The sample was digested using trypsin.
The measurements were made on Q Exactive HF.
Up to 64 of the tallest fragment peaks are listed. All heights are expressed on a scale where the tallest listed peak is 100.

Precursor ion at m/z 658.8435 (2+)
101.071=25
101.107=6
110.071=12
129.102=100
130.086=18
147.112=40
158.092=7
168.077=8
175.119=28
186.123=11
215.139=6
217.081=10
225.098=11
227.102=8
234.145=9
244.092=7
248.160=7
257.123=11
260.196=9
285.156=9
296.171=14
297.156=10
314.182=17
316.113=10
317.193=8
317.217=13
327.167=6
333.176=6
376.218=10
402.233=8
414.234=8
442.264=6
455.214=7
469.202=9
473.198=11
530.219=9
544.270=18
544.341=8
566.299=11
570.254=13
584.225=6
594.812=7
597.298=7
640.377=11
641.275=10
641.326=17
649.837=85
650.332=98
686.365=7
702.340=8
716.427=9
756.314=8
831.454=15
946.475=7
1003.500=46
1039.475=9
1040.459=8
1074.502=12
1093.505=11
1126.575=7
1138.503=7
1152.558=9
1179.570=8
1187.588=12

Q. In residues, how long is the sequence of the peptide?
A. It has 13 residues.

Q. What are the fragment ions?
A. 147.112 [y1 +K], 260.196 [y2 +I], 317.217 [y3 +G], 544.341 [y5 +LN], 716.427 [y7 +TA], 831.454 [y8 +D], 946.475 [y9 +D], 1003.500 [y10 +G], 566.299 [y11++ +K], 594.812 [y12++ +G], 314.182 [b3 +QGK], 129.102 [y1-H2O], 130.086 [y1-NH3], 414.234 [y4-NH3], 168.077 [b2-H2O], 296.171 [b3-H2O], 297.156 [b3-NH3], 469.202 [b5-NH3], 584.225 [b6-NH3], 756.314 [b8-NH3], 1039.475 [b11-H2O], 1040.459 [b11-NH3], 1152.558 [b12-H2O], 101.071 [a1], 158.092 [a2], 649.837 [precursor-H2O++], 650.332 [precursor-NH3++], 186.123 [internal-GK], 217.081 [internal-DT], 285.156 [internal-LNG], 101.107 [immonium K]

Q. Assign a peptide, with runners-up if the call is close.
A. QGKGDDTALNGIK
Chance of being right: 99%

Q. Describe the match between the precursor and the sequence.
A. theoretical_mz=658.8439; error=-0.6 ppm.